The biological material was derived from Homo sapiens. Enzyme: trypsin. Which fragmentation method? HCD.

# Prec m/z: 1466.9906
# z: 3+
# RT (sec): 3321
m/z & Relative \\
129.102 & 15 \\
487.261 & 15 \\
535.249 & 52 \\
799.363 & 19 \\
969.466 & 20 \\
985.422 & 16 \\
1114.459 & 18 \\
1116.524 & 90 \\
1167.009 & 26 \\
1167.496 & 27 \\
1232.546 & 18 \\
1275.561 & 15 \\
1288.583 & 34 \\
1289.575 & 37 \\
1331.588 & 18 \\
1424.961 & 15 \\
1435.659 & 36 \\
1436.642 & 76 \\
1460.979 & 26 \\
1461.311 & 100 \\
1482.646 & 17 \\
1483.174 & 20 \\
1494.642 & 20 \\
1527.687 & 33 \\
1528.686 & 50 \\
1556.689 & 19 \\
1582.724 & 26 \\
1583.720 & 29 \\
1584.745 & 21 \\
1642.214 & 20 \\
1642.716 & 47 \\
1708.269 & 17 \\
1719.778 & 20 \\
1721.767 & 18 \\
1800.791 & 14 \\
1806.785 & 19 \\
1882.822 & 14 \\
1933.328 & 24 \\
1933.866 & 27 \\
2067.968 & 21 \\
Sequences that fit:
- KQYDTYGEEGLKDGHQSSHGDIFSHFFGDFGFMFGGTPR | fairly high, 90%
PTMs: none | Formula: C199H272N52O61S | Monoisotopic mass: 4397.9501 Da | Intensity explained: 79% | Bonds covered: 17 of 38
Peak assignments:
m/z 487.26: y5
m/z 969.47: y9
m/z 1116.52: y10
m/z 1288.58: y12
m/z 1435.66: y13
m/z 1582.72: y14
m/z 1719.78: y15
m/z 1806.79: y16
m/z 1275.56: y23^2
m/z 1436.64: y26^2
m/z 1800.79: y33^2
m/z 535.25: b4
m/z 799.36: b6
m/z 985.42: b8
m/z 1114.46: b9
m/z 1527.69: b13
m/z 1584.75: b14
m/z 1721.77: b15
m/z 1167.01: b21^2
m/z 1482.65: b26^2
m/z 1642.21: b29^2
m/z 1331.59: b24-H2O^2
m/z 1460.98: prec-H2O^3
m/z 1461.31: prec-NH3^3
m/z 1289.58: y12 iso1
m/z 1528.69: b13 iso1
m/z 1583.72: y14 iso1
m/z 1642.72: b29^2 iso1